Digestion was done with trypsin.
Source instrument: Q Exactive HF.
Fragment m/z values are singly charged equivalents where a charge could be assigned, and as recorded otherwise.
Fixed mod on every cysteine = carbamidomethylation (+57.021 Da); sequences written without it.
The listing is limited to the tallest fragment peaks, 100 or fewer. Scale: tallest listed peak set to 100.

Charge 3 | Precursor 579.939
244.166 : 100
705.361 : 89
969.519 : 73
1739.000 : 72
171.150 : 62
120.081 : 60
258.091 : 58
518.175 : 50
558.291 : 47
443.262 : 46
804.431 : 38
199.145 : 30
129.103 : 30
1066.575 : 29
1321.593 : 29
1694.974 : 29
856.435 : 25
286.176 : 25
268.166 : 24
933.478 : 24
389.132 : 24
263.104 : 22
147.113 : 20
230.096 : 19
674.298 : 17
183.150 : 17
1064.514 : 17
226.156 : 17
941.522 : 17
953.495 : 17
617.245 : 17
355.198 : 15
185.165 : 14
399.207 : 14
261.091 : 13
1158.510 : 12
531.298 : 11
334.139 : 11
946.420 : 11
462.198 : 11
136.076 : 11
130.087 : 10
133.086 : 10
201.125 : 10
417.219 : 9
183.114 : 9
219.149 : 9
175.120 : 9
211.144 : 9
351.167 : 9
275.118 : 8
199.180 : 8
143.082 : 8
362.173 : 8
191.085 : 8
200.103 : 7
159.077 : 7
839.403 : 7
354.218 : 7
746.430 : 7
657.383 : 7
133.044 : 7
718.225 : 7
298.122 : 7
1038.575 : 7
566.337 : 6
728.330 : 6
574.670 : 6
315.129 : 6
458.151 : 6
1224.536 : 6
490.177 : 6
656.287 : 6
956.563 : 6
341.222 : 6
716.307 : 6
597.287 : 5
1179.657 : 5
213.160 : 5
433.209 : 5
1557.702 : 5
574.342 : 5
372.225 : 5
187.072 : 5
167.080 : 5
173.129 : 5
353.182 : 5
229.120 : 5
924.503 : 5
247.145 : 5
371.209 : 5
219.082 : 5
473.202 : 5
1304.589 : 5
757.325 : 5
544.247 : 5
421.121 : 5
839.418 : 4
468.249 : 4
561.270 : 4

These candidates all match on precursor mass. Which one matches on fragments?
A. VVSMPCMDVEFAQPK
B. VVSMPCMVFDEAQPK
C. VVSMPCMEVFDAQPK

Answer: C, VVSMPCMEVFDAQPK.

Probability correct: 99%
Fragment assignments:
m/z 147.113: y1
m/z 244.166: y2
m/z 372.225: y3
m/z 443.262: y4
m/z 558.291: y5
m/z 705.361: y6
m/z 353.182: y6++
m/z 804.431: y7
m/z 933.478: y8
m/z 1064.514: y9
m/z 1224.536: y10
m/z 1321.593: y11
m/z 199.145: b2
m/z 286.176: b3
m/z 417.219: b4
m/z 674.298: b6
m/z 129.103: y1-H2O
m/z 130.087: y1-NH3
m/z 226.156: y2-H2O
m/z 355.198: y3-NH3
m/z 1304.589: y11-NH3
m/z 268.166: b3-H2O
m/z 399.207: b4-H2O
m/z 656.287: b6-H2O
m/z 171.150: a2
m/z 159.077: int(DA-CO)
m/z 187.072: int(DA)
m/z 191.085: int(SM-CO)
m/z 200.103: int(AQ)
m/z 201.125: int(EV-CO)
m/z 219.082: int(SM)
m/z 219.149: int(VF-CO)
m/z 229.120: int(EV)
m/z 230.096: int(PC-CO)
m/z 247.145: int(VF)
m/z 258.091: int(PC)
m/z 261.091: int(ME)
m/z 263.104: int(FD)
m/z 315.129: int(DAQ)
m/z 334.139: int(FDA)
m/z 362.173: int(VFD)
m/z 389.132: int(MPC)
m/z 421.121: int(CME)
m/z 433.209: int(VFDA)
m/z 462.198: int(FDAQ)
m/z 518.175: int(PCME)
m/z 617.245: int(PCMEV)
m/z 120.081: imm. F
m/z 133.044: imm. C(cam)